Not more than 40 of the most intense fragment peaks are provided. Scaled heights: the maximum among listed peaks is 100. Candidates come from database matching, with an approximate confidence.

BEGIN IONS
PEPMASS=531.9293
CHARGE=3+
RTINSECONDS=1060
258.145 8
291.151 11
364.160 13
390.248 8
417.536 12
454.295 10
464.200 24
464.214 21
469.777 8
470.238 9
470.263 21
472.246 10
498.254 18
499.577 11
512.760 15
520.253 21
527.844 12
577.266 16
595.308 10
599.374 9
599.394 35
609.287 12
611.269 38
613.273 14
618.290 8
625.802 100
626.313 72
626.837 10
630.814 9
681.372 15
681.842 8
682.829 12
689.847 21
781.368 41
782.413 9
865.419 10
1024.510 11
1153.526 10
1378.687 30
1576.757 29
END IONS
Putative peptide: TNKPEKDGLFC(cam)ER (99%)
Modified residues: carbamidomethylation on C11; Formula: C67H108N20O23S; Calculated mass: 1592.7617 Da; Explained intensity: 44%; Bonds covered: 7 of 12; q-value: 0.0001; Protein's organism: Arabidopsis thaliana
Explained peaks:
417.54	y10+++
464.20	y3
512.76	y8++
577.27	y9++
611.27	y4
625.80	y10++
681.37	b6-NH3
689.85	y11++
781.37	y6
1024.51	y8
1153.53	y9
1378.69	y11

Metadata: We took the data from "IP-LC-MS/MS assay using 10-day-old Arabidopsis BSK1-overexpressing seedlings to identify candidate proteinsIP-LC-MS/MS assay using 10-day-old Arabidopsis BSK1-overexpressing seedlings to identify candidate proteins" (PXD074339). Organism: Arabidopsis thaliana. Experimental condition: material: seedlings; time: 10 days; extract: anti-GFP immunoprecipitation. The peptides result from digestion with trypsin. Instrument and fragmentation method: timsTOF Pro, CID.